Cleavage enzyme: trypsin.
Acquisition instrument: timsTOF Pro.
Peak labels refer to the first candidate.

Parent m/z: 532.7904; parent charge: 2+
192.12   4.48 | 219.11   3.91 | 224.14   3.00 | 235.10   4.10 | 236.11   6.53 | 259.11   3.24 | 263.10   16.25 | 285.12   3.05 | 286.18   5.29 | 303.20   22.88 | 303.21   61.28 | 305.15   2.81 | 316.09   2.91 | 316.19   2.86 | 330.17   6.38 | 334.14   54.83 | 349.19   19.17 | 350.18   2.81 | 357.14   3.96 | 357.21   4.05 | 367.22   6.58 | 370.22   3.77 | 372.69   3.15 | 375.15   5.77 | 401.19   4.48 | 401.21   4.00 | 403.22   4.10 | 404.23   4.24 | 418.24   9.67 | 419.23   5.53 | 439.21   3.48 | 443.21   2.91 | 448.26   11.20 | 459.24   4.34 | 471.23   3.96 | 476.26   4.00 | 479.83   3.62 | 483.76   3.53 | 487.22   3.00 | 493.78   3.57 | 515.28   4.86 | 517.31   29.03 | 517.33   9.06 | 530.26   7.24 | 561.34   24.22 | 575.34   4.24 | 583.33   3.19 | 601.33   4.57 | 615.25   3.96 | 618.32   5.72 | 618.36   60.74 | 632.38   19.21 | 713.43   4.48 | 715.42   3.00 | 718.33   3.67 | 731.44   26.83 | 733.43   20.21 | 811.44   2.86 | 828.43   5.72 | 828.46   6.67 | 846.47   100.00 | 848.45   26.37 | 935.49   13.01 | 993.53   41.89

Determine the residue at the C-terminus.
Arginine (R).

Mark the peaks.
219.11 b(2) | 263.10 int. FD | 286.18 y(2)-NH3 | 303.21 y(2) | 330.17 int. DLT | 334.14 b(3) | 357.21 y(6)-H2O(2+) | 401.21 y(3)-NH3 | 418.24 y(3) | 517.31 y(4) | 530.26 b(5)-H2O | 601.33 y(5)-NH3 | 618.36 y(5) | 713.43 y(6)-H2O | 731.44 y(6) | 828.46 y(7)-H2O | 846.47 y(7) | 993.53 y(8)

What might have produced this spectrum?
* AFDLTVDKR (0.99)

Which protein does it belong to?
Autotransporter protein (CCNA_00290, A0A0H3C5K7), residues 973 to 981.